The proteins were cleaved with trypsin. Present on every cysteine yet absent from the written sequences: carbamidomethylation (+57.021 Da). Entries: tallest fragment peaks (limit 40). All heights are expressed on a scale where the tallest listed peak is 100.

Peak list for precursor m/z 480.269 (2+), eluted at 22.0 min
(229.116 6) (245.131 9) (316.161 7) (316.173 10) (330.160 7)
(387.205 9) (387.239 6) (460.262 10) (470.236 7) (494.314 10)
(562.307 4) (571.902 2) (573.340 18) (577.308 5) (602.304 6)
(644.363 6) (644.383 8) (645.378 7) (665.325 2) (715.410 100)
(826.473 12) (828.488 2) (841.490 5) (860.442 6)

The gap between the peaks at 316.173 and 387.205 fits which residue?
Gap of 71.032 observed, consistent with residue mass 71.037 for alanine (A).

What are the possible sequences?
MIAAIDAVR
Reliability: 99%

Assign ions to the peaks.
573.340 (y5), 644.363 (y6), 715.410 (y7), 828.488 (y8), 245.131 (b2), 316.173 (b3), 387.205 (b4), 229.116 (ID internal)

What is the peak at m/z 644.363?
The ion at m/z 644.363 is y6, corresponding to the last 6 residues (AIDAVR), charge 1+.

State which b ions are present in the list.
b2, b3 and b4.

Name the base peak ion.
m/z 715.410: y7, the last 7 residues (AAIDAVR), charge 1+.